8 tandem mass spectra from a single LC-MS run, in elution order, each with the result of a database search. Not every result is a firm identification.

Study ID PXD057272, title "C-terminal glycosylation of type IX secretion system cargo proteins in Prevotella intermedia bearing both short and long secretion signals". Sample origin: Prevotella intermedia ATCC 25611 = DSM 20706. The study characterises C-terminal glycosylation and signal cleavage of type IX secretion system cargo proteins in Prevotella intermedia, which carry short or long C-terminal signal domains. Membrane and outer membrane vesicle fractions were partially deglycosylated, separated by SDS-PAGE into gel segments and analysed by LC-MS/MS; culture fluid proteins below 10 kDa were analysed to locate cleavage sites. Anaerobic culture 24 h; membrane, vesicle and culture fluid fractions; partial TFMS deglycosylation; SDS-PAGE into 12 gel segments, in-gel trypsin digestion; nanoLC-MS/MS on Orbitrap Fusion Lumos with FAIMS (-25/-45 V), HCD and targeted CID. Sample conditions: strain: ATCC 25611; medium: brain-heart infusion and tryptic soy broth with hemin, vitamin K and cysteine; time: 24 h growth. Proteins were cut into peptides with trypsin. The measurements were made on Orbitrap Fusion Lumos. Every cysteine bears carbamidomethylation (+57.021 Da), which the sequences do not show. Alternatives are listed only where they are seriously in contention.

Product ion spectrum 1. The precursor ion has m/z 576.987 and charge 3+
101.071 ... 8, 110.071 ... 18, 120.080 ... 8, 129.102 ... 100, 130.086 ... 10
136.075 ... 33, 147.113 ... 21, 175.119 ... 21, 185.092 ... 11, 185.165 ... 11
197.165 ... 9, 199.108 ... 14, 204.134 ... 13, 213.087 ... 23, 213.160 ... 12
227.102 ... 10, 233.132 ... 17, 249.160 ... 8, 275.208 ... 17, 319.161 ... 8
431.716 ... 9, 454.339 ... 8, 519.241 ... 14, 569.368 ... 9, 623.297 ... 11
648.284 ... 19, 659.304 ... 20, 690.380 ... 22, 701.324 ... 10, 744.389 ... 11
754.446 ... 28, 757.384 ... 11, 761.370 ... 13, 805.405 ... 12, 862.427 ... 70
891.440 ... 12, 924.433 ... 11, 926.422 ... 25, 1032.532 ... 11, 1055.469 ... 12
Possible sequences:
#1 KIVIN[+0.9840]QGLGDATQDKK	0.95
Intensity explained: 47%
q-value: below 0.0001
Protein's organism: Prevotella intermedia
Assignments:
ion	m/z
imm. Q	101.071
y1-H2O	129.102
y1-NH3	130.086
y1	147.113
y2	275.208
y8(2+)	431.716
b4	454.339
b5	569.368
y6	690.380
y14(2+)	744.389
b7	754.446
y7	805.405
y8	862.427
y10	1032.532

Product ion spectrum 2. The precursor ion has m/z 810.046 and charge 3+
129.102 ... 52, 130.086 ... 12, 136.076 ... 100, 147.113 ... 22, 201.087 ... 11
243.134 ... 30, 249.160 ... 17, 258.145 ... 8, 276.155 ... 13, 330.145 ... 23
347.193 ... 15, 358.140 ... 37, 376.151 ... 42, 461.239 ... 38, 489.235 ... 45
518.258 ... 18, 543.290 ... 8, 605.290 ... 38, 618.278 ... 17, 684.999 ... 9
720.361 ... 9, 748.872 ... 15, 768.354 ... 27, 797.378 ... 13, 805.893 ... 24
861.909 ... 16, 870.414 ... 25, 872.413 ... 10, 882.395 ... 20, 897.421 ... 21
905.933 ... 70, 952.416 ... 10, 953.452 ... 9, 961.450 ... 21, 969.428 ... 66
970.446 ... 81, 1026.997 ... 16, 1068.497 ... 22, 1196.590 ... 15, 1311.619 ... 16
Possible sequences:
#1 [-18.0106]-ETYLEAENGKDKVSNYSGNAEK	0.75
Assignments:
ion	m/z
y1-H2O	129.102
y1-NH3	130.086
imm. Y	136.076
y1	147.113
int(EA)	201.087
int(LE)	243.134
y2-H2O	258.145
y2	276.155
y3	347.193
b3-H2O	358.140
b3	376.151
y4	461.239
b4	489.235
y5	518.258
y6	605.290
b5	618.278
y19(3+)	684.999
y13(2+)	720.361
y14(2+)	748.872
y7	768.354
y15-NH3(2+)	797.378
y15(2+)	805.893
y16-NH3(2+)	861.909
y16(2+)	870.414
y8	882.395
y17-NH3(2+)	897.421
y17(2+)	905.933
y18-H2O(2+)	961.450
y9	969.428
y18(2+)	970.446
y19(2+)	1026.997
y10	1068.497
y11	1196.590
y12	1311.619

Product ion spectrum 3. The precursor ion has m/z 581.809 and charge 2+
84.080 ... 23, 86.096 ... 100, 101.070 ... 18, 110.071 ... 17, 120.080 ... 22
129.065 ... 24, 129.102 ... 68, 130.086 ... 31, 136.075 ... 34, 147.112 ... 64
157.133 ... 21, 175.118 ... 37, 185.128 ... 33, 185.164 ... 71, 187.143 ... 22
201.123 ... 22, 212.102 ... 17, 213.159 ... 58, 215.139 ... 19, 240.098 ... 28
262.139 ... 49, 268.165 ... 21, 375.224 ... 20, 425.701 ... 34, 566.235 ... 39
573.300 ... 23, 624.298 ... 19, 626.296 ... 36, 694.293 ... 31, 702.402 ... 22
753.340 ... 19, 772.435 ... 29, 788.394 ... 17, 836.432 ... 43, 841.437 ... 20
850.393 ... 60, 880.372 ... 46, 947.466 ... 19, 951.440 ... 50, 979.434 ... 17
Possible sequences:
#1 NW[+31.9898]KDLVIDK	0.85
Intensity explained: 31%
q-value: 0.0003
Assignments:
ion	m/z
imm. K-NH3	84.080
imm. L/I	86.096
y1-H2O	129.102
y1-NH3	130.086
y1	147.112
y2	262.139
y3	375.224
p-NH3(2+)	573.300
y6	702.402
b6	788.394

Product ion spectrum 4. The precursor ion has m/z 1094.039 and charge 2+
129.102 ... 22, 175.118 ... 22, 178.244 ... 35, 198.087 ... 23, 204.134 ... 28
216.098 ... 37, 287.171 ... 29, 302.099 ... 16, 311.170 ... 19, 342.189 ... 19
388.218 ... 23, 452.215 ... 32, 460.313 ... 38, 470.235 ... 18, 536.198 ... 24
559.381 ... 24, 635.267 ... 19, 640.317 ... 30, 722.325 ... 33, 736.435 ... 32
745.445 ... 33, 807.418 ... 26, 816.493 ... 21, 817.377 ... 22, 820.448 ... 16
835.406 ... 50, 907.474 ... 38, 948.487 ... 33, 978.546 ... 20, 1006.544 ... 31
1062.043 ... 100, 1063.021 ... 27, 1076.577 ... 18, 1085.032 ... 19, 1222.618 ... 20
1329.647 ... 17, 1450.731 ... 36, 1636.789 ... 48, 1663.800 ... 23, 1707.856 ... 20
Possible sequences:
#1 ARNPSNPAVVSEIDGEVTM[+15.9949]GK	0.90
Intensity explained: 45%
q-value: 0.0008
Protein's organism: Prevotella intermedia
Assignments:
ion	m/z
y1-H2O	129.102
y2	204.134
y3-CH4SO	287.171
int(DGE)	302.099
b3	342.189
y4-CH4SO	388.218
y4	452.215
b6	640.317
b9	907.474
a10	978.546
b10	1006.544
p-CH4SO(2+)	1062.043
p-H2O(2+)	1085.032
b12	1222.618
b14	1450.731
b16	1636.789

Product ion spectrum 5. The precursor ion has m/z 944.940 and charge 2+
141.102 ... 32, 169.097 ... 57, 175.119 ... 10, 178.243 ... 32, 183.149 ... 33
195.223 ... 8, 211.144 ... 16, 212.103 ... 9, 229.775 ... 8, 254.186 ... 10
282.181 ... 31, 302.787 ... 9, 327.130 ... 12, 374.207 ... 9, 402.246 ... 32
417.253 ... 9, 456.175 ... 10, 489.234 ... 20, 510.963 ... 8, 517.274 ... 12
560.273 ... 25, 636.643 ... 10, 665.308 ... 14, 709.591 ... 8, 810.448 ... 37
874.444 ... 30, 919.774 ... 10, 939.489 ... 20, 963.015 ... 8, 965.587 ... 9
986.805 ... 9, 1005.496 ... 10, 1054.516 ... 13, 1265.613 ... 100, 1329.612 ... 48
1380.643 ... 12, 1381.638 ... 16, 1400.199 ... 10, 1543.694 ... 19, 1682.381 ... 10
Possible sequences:
#1 APIYDPNDEPLM[+15.9949]DNIR	0.85
Intensity explained: 72%
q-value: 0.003
Assignments:
ion	m/z
a2	141.102
b2	169.097
y1	175.119
a3	254.186
b3	282.181
int(DPN)	327.130
int(PIY)	374.207
y3	402.246
int(PNDE)	456.175
int(PIYD)	489.234
y4	517.274
b5	560.273
y11(2+)	665.308
y7-CH4SO	810.448
y7	874.444
y8-CH4SO	939.489
y9-CH4SO	1054.516
y11-CH4SO	1265.613
y11	1329.612
y12-CH4SO	1380.643
y12-CH4SO iso1	1381.638
y13-CH4SO	1543.694

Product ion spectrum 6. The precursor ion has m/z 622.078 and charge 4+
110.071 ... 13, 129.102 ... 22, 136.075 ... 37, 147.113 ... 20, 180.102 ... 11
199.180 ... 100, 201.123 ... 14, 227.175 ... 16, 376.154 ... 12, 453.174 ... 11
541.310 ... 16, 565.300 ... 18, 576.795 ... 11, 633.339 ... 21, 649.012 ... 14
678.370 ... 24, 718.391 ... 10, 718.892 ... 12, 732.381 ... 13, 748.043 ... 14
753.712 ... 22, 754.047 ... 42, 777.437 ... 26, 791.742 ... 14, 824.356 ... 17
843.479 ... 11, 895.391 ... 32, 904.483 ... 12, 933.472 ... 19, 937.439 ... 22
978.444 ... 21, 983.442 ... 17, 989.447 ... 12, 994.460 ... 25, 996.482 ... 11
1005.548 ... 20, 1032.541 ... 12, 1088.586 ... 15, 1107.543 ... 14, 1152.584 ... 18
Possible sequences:
#1 LIDEAHSNGIAVIM[+15.9949]DIVHSHAVK	0.90
Intensity explained: 57%
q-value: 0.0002
Assignments:
ion	m/z
imm. H	110.071
y1-H2O	129.102
y1	147.113
a2	199.180
b2	227.175
int(IM[+15.9949]D)	376.154
int(DEAH)	453.174
y5	541.310
y10(2+)	576.795
y11(2+)	633.339
y6	678.370
y13(2+)	718.391
y13(2+) iso1	718.892
y21(3+)	753.712
y21(3+) iso1	754.047
y7	777.437
b9	937.439
y9	1005.548
y10-CH4SO	1088.586
y10	1152.584

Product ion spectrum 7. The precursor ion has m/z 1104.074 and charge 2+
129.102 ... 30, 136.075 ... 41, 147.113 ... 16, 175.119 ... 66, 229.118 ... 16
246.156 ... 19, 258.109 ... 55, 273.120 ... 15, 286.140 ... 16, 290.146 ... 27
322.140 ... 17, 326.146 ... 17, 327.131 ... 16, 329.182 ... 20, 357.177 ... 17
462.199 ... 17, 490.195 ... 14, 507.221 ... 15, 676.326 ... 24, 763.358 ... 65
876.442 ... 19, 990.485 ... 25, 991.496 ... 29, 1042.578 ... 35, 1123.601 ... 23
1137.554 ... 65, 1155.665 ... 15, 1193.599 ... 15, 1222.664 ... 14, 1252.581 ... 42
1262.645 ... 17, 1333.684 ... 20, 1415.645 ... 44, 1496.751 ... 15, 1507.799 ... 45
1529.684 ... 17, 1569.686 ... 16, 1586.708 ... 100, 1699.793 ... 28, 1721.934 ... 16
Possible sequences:
#1 AADVETLGDLVQYN[+0.9840]KTDLLK	0.45
#2 AADVETLGDLVQ[+0.9840]YNKTDLLK	0.40
Protein's organism: Prevotella intermedia
Assignments (top candidate):
ion	m/z
y1-H2O	129.102
imm. Y	136.075
y1	147.113
b3	258.109
int(ADV)	286.140
a4	329.182
b4	357.177
y9	1123.601
y10	1222.664
y13	1507.799
y15	1721.934

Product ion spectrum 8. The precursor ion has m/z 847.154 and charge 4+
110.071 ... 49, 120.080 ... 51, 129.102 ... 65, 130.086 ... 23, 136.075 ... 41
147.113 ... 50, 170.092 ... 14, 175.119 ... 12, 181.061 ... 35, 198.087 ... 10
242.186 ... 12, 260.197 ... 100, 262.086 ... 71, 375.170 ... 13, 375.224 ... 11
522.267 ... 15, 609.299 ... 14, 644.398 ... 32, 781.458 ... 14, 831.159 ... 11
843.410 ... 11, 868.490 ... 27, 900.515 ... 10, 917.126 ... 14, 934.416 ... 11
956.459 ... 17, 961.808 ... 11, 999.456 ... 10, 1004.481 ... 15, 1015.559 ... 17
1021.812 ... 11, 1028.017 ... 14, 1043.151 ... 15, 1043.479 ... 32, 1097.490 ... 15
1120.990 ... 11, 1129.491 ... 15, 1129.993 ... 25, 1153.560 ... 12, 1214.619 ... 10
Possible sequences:
#1 NM[+15.9949]LEDW[+15.9949]HDAEQIREESLELFSHGLVDLK	0.30
Assignments:
ion	m/z
imm. H	110.071
imm. F	120.080
y1-H2O	129.102
y1-NH3	130.086
y1	147.113
b2-CH4SO	198.087
y2-H2O	242.186
y2	260.197
b2	262.086
b3	375.170
y3	375.224
y6	644.398
y7	781.458
p-CH4SO(4+)	831.159
y8	868.490
y9	1015.559
b18(2+)	1129.491
b18(2+) iso1	1129.993
y21(2+)	1214.619